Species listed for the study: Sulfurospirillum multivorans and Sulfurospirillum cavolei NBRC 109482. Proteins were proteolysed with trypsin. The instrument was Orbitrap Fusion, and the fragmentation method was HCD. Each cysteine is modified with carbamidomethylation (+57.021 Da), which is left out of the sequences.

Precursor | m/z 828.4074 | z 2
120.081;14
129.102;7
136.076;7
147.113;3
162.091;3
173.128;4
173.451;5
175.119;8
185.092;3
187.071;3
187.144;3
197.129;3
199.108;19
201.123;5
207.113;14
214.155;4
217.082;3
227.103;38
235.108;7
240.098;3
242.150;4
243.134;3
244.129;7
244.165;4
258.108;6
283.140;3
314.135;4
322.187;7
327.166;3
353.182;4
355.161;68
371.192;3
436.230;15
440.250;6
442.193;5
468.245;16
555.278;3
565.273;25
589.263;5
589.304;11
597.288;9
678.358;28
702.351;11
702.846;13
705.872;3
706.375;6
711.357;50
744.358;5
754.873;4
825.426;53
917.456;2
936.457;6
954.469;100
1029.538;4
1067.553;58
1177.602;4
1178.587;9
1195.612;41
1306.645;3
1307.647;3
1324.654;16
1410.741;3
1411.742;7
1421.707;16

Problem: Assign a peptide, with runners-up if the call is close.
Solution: FSPEQIEFLENFR [very strong, 99%]

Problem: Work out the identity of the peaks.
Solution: y7 (954.469); int. PEQ (355.161); y8 (1067.553); y6 (825.426); y11 2+ (711.357); y9 (1195.612); int. PE (227.103); y5 (678.358); y4 (565.273); int. PE-CO (199.108); y10 (1324.654); y11 (1421.707); int. PEQI (468.245); y3 (436.230); F immonium (120.081); a2 (207.113); y11-NH3 2+ (702.846); b6 (702.351); y9-H2O 2+ (589.304); int. PEQIE (597.288); y9-NH3 (1178.587); y1 (175.119); y2 (322.187); b2 (235.108); int. EQ (258.108); y7-H2O (936.457); int. SPEQ (442.193); b5 (589.263); int. PEQIEF (744.358); y12 2+ (754.873); y9-H2O (1177.602); int. QI-CO (214.155); int. SPE (314.135); int. QI (242.150); int. EQI-H2O (353.182); int. IE (243.134); int. SP (185.092); y10-H2O M+1 (1307.647); int. EQ-H2O (240.098); int. EQI (371.192); y10-H2O (1306.645)

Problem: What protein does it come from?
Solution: Acetyltransferase (SMUL_3186, A0AA86E429, Sulfurospirillum multivorans), residues 141 to 153.

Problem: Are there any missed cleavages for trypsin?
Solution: Zero.

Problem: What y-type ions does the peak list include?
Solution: y1, y2, y3, y4, y5, y6, y7, y8, y9, y10, y11 and y12.

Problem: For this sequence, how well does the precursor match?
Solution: The m/z calculates to 828.4068, so the error is +0.7 ppm.